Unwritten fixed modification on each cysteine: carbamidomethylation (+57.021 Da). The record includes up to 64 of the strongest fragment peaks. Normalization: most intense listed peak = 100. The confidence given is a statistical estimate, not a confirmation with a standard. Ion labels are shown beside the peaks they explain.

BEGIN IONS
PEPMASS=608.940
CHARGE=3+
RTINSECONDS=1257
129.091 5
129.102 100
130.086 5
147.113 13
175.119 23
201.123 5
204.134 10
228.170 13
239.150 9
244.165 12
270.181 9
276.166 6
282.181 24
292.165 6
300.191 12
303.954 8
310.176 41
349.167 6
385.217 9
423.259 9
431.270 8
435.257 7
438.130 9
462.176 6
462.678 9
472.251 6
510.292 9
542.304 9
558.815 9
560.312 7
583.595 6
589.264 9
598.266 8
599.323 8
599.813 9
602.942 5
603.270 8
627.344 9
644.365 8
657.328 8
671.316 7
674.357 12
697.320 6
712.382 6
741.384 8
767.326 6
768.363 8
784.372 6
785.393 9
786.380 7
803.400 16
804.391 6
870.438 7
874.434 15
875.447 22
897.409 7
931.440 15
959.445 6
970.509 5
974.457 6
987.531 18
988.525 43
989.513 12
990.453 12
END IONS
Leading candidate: no peptide assigned
Neutral mass: 1823.798 Da

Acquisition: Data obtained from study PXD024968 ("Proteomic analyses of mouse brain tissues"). Sample from Mus musculus. Digestion enzyme: trypsin. Mass spectrometer: Q Exactive HF. Fragmentation method: HCD.